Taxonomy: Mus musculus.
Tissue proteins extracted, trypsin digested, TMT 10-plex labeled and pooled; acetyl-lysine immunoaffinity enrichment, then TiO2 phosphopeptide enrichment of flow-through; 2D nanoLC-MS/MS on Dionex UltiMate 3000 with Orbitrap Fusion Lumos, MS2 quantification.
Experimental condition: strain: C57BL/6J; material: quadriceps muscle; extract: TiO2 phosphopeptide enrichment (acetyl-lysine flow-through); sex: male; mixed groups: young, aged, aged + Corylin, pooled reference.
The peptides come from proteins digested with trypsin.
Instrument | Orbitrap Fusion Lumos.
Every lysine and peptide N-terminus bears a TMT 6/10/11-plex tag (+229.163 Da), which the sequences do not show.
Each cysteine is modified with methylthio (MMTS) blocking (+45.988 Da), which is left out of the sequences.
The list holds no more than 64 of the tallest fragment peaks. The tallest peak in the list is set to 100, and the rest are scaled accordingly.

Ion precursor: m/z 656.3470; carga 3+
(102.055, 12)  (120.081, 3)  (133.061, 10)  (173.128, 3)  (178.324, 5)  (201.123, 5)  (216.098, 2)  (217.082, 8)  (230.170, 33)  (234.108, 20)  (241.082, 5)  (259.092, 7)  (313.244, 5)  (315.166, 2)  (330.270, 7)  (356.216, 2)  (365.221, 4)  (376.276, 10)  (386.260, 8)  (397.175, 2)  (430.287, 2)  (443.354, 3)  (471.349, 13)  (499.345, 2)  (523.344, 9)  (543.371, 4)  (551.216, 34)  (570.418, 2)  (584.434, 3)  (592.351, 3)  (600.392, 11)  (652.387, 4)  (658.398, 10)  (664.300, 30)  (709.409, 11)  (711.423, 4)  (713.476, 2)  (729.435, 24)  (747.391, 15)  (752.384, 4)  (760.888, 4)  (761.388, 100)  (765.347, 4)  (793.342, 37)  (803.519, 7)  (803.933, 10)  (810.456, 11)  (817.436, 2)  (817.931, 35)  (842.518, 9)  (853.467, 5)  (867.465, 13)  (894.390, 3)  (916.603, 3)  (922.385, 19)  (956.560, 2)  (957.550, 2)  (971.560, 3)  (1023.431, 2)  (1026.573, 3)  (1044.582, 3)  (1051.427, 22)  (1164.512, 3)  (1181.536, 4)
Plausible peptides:
1. CGDLEEELKIVTN [0.99]
PTMs: only the fixed ones
Chemical formula: C78[13C]8H145N17[15N]2O28S2
Calculated monoisotopic mass: 1966.0157 Da
Share of listed intensity explained: 74%
Bond coverage: 10 of 12
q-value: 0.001
From protein: Tropomyosin beta chain (Tpm2, P58774)
Residues: 190-202
Species: Mus musculus
Order not shown by the fragments: C1-D3
Identified fragments: 761.39 -> b9(2+), 793.34 -> b5, 817.93 -> b10(2+), 551.22 -> b3, 230.17 -> tag ion, 664.30 -> b4, 729.44 -> int(EELK), 1051.43 -> b7, 234.11 -> y2, 922.39 -> b6, 867.47 -> b11(2+), 471.35 -> int(LK), 102.06 -> Imm-E, 600.39 -> int(ELK), 133.06 -> y1, 217.08 -> y2-NH3, 259.09 -> int(EE), 803.52 -> y5, 241.08 -> int(EE-H2O), 201.12 -> int(VT), 752.38 -> b9-H2O(2+), 765.35 -> a5, 1164.51 -> b8, 916.60 -> y6, 443.35 -> int(LK-CO), 173.13 -> int(VT-CO), 584.43 -> int(LKI), 894.39 -> a6, 713.48 -> int(ELKI), 1023.43 -> a7, 216.10 -> y2-H2O, 315.17 -> y3-H2O, 570.42 -> int(KIV)